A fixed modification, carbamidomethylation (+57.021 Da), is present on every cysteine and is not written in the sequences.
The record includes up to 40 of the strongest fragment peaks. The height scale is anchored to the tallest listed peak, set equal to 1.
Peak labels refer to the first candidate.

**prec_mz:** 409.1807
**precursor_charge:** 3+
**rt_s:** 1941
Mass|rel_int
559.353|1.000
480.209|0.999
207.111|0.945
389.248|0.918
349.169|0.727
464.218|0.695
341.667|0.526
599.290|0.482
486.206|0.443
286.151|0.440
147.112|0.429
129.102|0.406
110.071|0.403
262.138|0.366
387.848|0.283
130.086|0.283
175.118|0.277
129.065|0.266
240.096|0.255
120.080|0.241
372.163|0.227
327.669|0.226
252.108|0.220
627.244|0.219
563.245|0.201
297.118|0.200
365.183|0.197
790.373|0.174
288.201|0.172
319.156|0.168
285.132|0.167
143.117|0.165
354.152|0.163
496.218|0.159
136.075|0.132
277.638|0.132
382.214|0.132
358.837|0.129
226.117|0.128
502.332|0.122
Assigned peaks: y1 at 147.112, y2 at 262.138, y3 at 349.169, y4 at 480.209, y5 at 627.244, y8²⁺ at 496.218, b3 at 372.163, b4 at 486.206, b5 at 599.290, y1-H2O at 129.102, y1-NH3 at 130.086, y5-CH4SO at 563.245, y7-CH4SO at 790.373, y8-CH4SO²⁺ at 464.218, b3-H2O at 354.152, a2 at 207.111, precursor-CH4SO³⁺ at 387.848, int HN at 252.108, int FH at 285.132, immonium H at 110.071, immonium F at 120.080
Call: SFHNLM[Oxidation]MSDK
Estimated probability: 95%
Modified residues: oxidation on M6; Elemental formula: C51H80N14O17S2; Calculated mass: 1224.5267 Da; Mass error: -5.3 ppm; Backbone bonds with an ion: 8 of 9; Taxon: Homo sapiens; Precursor neutral mass: 1224.520 Da; Order not shown by the fragments: S1-F2

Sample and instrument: Taxon: Homo sapiens. Digestion was done with trypsin. Fragmentation used: HCD.